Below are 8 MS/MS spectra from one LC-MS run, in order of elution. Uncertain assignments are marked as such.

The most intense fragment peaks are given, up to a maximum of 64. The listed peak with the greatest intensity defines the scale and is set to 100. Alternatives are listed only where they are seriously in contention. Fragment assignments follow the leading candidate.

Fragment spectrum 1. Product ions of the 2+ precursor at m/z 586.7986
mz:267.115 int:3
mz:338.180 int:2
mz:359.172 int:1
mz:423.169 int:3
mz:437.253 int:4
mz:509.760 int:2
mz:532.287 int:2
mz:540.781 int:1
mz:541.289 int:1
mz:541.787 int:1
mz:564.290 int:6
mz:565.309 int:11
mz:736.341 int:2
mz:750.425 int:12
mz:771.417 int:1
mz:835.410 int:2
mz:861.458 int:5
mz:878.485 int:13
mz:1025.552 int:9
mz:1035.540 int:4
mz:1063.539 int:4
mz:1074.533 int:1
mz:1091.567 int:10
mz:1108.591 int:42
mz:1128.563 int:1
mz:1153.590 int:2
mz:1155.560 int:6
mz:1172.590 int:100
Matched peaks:
y2 338.18
y3 437.25
y4 565.31
y5 750.43
y6 878.49
y7 1025.55
b3 423.17
b5 736.34
b6 835.41
y6-NH3 861.46
b3-CH4SO 359.17
b6-CH4SO 771.42
a2 267.12
p 1172.59
Matches:
- M(ox)FQK(cam)QVYR: 90%
Cleavages seen: 6 of 7 | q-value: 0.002

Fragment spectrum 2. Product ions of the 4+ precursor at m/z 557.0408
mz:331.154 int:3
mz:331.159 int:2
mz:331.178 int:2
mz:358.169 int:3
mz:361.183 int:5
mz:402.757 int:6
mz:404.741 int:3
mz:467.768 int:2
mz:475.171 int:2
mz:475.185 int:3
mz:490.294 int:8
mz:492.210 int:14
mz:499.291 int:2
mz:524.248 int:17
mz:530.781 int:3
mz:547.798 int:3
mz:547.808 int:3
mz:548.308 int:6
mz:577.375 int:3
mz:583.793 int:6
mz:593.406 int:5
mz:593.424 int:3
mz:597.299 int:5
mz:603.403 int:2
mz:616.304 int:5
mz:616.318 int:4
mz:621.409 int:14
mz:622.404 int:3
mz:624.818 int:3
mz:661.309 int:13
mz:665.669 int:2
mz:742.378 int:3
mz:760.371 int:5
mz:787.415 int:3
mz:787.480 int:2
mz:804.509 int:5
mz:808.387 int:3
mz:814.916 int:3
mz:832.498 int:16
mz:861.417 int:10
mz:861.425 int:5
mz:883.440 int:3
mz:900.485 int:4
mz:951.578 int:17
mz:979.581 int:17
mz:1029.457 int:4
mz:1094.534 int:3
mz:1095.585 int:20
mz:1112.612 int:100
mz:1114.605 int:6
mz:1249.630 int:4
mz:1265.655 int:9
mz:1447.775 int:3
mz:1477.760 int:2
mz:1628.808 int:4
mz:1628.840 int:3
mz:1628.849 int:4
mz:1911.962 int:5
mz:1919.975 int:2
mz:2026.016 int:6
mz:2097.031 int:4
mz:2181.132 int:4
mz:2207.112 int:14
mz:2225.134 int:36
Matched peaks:
y3 361.18
y4 524.25
y5 661.31
y5++ 331.15
y6 760.37
y7 861.43
y10++ 616.30
y14 1628.84
y14++ 814.92
y18 2026.02
y19 2097.03
b6 597.30
b11++ 583.79
b12 1265.66
b12-NH3++ 624.82
b14-H2O 1447.78
p+++ 742.38
p 2225.13
Matches:
- KADGPQPKATD(cam)VVTVHYEGR: 40%
- KADGPQPK(cam)ATDVVTVHYEGR: 30%
- anything else: 30%
The fragments leave the site open.

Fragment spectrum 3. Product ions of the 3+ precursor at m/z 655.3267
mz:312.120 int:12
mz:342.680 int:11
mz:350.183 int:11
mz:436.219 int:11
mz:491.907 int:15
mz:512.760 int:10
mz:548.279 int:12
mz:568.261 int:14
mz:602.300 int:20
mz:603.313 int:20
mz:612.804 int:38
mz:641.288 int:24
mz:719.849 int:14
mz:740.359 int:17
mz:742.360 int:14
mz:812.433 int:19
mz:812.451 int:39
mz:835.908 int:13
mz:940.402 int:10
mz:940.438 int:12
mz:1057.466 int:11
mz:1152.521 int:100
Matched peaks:
y5 641.29
y6 740.36
y8 940.44
y10 1152.52
b6 602.30
b7++ 350.18
b8 812.43
b10++ 512.76
b11++ 548.28
b12++ 612.80
b14++ 719.85
Matches:
- PAPHQAPLPDAEVDSTYR: 90%
Cleavages seen: 8 of 17 | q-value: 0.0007

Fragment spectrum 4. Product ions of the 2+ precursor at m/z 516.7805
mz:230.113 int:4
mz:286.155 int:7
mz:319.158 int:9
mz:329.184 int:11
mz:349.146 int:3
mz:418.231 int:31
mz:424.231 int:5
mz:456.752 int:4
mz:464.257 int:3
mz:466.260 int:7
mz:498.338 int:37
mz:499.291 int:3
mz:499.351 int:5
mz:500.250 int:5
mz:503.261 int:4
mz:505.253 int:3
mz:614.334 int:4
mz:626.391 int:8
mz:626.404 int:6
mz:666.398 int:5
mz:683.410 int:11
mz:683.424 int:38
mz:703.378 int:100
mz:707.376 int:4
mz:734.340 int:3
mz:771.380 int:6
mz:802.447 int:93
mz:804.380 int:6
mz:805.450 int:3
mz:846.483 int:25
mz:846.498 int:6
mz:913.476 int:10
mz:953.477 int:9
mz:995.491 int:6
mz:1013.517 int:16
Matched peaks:
y4 498.34
y5 626.40
y6 683.42
y7 846.48
y6-NH3 666.40
Matches:
- DAYGQPLLR: 80%
- anything else: 20%

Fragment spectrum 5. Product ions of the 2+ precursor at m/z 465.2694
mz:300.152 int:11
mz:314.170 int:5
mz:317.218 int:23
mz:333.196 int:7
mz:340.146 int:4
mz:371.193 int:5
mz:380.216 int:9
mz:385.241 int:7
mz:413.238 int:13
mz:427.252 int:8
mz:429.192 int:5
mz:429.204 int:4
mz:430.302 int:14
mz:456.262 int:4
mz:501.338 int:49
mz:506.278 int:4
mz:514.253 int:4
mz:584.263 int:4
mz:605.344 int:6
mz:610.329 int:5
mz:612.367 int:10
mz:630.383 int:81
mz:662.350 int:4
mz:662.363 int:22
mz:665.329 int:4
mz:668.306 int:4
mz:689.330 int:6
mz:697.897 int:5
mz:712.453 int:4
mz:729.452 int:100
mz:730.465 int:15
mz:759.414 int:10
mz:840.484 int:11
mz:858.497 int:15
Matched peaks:
y3 317.22
y4 430.30
y5 501.34
y6 630.38
y7 729.45
y8 858.50
b3 300.15
b4 429.20
y6-H2O 612.37
y8-H2O 840.48
p-H2O++ 456.26
EAI internal 314.17
VEAI internal 413.24
EAIL internal 427.25
Matches:
- AEVEAILGK: 99%
Cleavages seen: 6 of 8 | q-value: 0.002

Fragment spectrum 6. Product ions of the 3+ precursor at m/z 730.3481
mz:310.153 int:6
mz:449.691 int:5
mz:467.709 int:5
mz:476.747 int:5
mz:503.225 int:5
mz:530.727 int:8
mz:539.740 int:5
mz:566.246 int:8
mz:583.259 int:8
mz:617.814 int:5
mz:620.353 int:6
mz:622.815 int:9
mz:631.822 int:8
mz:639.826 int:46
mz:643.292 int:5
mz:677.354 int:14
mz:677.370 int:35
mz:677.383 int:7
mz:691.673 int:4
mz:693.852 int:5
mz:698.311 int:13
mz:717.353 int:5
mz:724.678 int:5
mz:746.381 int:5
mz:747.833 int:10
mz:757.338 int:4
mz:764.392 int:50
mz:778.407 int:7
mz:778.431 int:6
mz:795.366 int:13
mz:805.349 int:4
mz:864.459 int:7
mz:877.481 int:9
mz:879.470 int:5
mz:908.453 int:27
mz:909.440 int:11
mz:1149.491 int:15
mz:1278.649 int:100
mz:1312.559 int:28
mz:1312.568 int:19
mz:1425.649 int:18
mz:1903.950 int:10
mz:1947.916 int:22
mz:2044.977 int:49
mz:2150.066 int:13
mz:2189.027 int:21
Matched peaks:
y5 677.35
y6 764.39
y7 877.48
y19 1947.92
y20 2044.98
b10 805.35
b13++ 539.74
b14 1149.49
b15 1312.56
b16 1425.65
y6-H2O 746.38
b13-H2O++ 530.73
b14-H2O++ 566.25
b17-H2O++ 747.83
p-NH3+++ 724.68
p 2189.03
Matches:
- SGPPGSGHGAN(deam)GTAYLSPELYR: 80%
- anything else: 20%

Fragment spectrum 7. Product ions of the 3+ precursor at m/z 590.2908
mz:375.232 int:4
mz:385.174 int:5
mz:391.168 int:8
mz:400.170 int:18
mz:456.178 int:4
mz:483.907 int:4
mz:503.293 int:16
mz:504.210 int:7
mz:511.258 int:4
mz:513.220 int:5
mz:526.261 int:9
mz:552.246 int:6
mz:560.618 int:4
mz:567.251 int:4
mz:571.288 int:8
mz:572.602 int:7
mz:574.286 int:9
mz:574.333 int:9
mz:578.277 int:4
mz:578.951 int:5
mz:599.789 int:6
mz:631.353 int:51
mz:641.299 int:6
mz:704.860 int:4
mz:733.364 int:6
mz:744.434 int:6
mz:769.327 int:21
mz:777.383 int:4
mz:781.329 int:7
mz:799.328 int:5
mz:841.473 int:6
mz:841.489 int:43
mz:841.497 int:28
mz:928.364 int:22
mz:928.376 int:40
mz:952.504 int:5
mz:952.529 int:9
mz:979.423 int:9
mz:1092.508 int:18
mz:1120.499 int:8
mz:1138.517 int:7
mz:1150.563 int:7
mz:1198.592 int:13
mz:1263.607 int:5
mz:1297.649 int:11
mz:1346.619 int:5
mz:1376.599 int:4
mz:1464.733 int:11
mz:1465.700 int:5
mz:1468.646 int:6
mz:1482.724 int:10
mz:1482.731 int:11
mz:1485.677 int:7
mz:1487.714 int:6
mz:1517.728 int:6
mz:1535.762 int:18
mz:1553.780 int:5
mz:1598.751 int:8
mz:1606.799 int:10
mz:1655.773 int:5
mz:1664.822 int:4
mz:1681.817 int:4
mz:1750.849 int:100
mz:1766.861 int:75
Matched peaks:
y3 375.23
y4 503.29
y5 574.33
y6 631.35
y7 744.43
y8 841.49
y10++ 526.26
y11 1198.59
y11++ 599.79
y12 1297.65
y14 1482.73
y15 1553.78
y15++ 777.38
y17 1681.82
b7 571.29
b10 928.38
b12 1138.52
y14-H2O 1464.73
y14-NH3 1465.70
y14-NH3++ 733.36
y15-H2O 1535.76
y16-H2O 1606.80
y17-NH3 1664.82
b12-H2O 1120.50
b15-H2O 1376.60
Matches:
- SGAAGQVFGEPIGAQSLR with an aluminium ion in place of three protons (+23.958 Da) (unlocalised): 90%

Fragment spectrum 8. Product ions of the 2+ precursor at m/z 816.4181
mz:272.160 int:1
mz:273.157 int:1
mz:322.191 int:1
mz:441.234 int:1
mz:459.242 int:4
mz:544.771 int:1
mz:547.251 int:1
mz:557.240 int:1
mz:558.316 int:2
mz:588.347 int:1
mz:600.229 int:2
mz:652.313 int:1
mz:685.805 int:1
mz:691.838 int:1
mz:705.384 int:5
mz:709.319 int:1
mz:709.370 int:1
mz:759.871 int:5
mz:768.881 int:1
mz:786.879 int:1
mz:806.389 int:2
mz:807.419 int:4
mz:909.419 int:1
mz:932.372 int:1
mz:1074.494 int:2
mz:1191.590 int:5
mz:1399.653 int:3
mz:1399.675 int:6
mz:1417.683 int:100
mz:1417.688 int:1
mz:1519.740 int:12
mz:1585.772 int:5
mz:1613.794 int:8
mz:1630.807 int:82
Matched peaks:
y2 322.19
y3 459.24
y4 558.32
y5 705.38
y10 1191.59
y12 1417.69
y13++ 759.87
b4 441.23
y11-NH3++ 652.31
y12-H2O 1399.68
Matches:
- ITPESGNDLFVHFR: 90%
Cleavages seen: 7 of 13 | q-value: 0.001

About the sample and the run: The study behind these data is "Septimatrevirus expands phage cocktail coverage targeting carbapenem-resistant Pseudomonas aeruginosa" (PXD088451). enzyme=trypsin. Measurements were performed with timsTOF HT as the instrument.